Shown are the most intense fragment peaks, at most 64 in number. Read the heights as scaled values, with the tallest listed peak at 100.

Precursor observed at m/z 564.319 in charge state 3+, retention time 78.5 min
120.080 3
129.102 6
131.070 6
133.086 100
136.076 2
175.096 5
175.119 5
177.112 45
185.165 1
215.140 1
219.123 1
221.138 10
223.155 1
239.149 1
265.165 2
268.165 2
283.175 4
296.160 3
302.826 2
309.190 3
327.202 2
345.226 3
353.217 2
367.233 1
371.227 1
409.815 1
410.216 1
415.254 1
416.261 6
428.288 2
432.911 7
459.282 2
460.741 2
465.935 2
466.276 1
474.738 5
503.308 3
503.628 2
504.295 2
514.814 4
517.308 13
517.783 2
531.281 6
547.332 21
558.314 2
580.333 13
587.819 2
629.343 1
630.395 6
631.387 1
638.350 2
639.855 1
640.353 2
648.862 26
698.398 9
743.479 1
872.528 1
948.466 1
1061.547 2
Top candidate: (-17.03)-QALVHMRELLTAAVR
Confidence: secure
Also possible: none
Monoisotopic mass: 1689.9348 Da
Protein: HECT domain E3 ubiquitin protein ligase 4 (Hectd4, E9Q2E4)
Location: 1620-1634
Species: Mus musculus
Marked peaks:
120.080 3 n/a
129.102 6 n/a
131.070 6 n/a
133.086 100 n/a
136.076 2 n/a
175.096 5 n/a
175.119 5 y1
177.112 45 n/a
185.165 1 n/a
215.140 1 n/a
219.123 1 n/a
221.138 10 n/a
223.155 1 n/a
239.149 1 n/a
265.165 2 n/a
268.165 2 a3
283.175 4 n/a
296.160 3 b3
302.826 2 n/a
309.190 3 n/a
327.202 2 n/a
345.226 3 y3
353.217 2 n/a
367.233 1 n/a
371.227 1 n/a
409.815 1 n/a
410.216 1 b7 2+
415.254 1 n/a
416.261 6 y4
428.288 2 n/a
432.911 7 n/a
459.282 2 n/a
460.741 2 n/a
465.935 2 y12 3+
466.276 1 n/a
474.738 5 b8 2+
503.308 3 n/a
503.628 2 y13 3+
504.295 2 n/a
514.814 4 y9 2+
517.308 13 y5
517.783 2 n/a
531.281 6 b9 2+
547.332 21 n/a
558.314 2 parent-H2O 3+
580.333 13 y10 2+
587.819 2 b10 2+
629.343 1 b11-H2O 2+
630.395 6 y6
631.387 1 n/a
638.350 2 b11 2+
639.855 1 y11-H2O 2+
640.353 2 y11-NH3 2+
648.862 26 y11 2+
698.398 9 y12 2+
743.479 1 y7
872.528 1 y8
948.466 1 b8
1061.547 2 b9

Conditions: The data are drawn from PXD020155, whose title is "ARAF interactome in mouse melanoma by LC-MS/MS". Derived from Mus musculus. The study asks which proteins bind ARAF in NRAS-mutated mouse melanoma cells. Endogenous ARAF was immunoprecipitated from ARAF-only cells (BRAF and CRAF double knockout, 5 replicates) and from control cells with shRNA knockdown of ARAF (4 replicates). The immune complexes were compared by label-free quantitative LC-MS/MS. Sample details: strain: NRAS-mutated mouse melanoma cells; material: cultured melanoma cells; medium: HAM F-12 with 10% fetal bovine serum; extract: anti-ARAF immunoprecipitation, on-bead tryptic digest. Digestion: trypsin. Spectra from Q Exactive HF-X, fragmentation method HCD.